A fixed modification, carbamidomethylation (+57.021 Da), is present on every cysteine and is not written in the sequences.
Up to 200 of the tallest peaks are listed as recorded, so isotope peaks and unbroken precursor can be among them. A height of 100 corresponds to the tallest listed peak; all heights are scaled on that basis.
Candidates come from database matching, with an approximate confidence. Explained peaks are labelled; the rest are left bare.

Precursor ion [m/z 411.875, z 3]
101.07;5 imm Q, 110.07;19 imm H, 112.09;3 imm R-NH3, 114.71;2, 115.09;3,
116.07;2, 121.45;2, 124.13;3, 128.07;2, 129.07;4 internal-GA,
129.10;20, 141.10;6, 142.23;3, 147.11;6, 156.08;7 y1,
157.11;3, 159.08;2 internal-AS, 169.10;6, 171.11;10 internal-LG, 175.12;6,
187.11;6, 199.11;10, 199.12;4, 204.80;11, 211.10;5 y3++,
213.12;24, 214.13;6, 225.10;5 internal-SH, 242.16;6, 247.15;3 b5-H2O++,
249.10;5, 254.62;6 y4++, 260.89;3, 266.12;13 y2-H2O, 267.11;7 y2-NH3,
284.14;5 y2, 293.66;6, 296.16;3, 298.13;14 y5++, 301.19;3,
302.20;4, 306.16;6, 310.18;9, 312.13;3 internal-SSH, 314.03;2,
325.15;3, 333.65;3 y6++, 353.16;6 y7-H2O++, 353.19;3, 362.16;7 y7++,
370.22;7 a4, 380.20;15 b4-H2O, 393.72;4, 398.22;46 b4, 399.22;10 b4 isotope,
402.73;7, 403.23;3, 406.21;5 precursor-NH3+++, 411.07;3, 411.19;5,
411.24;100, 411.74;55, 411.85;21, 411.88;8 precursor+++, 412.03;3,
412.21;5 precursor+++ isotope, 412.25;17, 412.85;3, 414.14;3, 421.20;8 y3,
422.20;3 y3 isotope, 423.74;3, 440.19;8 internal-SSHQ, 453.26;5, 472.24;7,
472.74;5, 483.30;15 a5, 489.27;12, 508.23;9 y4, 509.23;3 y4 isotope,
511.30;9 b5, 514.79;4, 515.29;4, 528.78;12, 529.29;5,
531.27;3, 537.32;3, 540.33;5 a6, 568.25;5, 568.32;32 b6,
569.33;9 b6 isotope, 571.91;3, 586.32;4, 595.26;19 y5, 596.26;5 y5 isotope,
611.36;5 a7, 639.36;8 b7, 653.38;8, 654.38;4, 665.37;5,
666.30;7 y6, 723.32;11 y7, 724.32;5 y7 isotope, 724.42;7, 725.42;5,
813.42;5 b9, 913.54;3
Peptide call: RGPSLGASSHQH
Reliability: 0.99
Alternatives: n/a
Matched intensity: 43%; Backbone bonds with an ion: 8 of 11; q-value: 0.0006; From protein: Histone H3-like centromeric protein A (CENPA, P49450); Position in protein: 29-40; Protein's organism: Homo sapiens; Observed mass: 1232.603 Da; Peptide ends: one end was not made by the enzyme

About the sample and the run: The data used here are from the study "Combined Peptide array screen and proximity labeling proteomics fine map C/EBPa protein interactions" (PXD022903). The sample analysed here came from Homo sapiens. Protease used: trypsin. The method of fragmentation was HCD.